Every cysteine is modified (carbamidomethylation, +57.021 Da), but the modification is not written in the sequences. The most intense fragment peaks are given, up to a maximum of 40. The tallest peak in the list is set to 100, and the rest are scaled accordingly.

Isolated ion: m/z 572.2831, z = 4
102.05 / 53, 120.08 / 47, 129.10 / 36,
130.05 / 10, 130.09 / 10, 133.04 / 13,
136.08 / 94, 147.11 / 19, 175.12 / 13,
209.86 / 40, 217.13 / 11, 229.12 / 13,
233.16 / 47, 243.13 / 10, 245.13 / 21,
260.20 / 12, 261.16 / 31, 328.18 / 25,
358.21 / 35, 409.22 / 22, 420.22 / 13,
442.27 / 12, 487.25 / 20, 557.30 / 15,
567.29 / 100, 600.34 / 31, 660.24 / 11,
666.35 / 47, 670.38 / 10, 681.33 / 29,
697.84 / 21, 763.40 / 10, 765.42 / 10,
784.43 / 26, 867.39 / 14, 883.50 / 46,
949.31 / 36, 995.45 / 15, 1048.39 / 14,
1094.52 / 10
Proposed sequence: LPFIEYEGDKVQDANFCIK (98%)
Mods: only the fixed ones
Molecular formula: C104H156N24O32S
Calculated monoisotopic mass: 2285.1038 Da
Precursor mass error: -0.2 ppm
Bond coverage: 12 of 18
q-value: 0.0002
Measured neutral mass: 2285.103 Da
Peak labels: 147.11 -> y1, 260.20 -> y2, 420.22 -> y3, 567.29 -> y4, 681.33 -> y5, 867.39 -> y7, 995.45 -> y8, 1094.52 -> y9, 697.84 -> y12++, 358.21 -> b3, 600.34 -> b5, 763.40 -> b6, 129.10 -> y1-H2O, 130.09 -> y1-NH3, 217.13 -> internal PF-CO, 233.16 -> internal FI-CO, 243.13 -> internal IE, 245.13 -> internal PF, 261.16 -> internal FI, 487.25 -> internal PFIE, 102.05 -> imm E, 120.08 -> imm F, 133.04 -> imm C(cam), 136.08 -> imm Y

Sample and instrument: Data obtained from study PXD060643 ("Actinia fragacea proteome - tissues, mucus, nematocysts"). Sample from Actinia fragacea. The sample: extract: SDT buffer protein extract, trypsin digest. The protease here was trypsin. Instrument = Q Exactive HF.